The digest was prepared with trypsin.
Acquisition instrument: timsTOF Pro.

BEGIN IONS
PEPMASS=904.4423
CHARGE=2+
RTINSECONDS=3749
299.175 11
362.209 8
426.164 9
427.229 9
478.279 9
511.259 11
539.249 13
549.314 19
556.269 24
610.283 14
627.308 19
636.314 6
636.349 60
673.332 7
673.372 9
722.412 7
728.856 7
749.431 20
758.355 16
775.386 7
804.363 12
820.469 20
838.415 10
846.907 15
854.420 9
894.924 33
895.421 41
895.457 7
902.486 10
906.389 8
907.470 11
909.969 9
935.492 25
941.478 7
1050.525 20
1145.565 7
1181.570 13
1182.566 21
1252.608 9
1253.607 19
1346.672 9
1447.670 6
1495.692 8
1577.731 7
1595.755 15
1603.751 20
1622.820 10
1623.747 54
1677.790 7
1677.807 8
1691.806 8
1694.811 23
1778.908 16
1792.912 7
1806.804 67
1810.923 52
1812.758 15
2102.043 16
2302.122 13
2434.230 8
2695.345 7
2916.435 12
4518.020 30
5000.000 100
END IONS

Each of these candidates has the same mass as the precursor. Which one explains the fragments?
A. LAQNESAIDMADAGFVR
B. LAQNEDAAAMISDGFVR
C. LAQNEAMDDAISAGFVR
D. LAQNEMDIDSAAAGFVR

Chosen: C (LAQNEAMDDAISAGFVR). Number of matched b and y ions: 8 for A, 7 for B, 16 for C and 8 for D.

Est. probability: 0.99
Annotation:
y6: 636.349
y15: 1623.747
prec-18^2+: 895.421
y9: 935.492
b5: 556.269
y16: 1694.811
y8: 820.469
y7: 749.431
y10: 1050.525
b6: 627.308
y5: 549.314
b7: 758.355
b6-17: 610.283
b5-17: 539.249
y11: 1181.570
y4: 478.279
y12: 1252.608
b4: 427.229
y14: 1495.692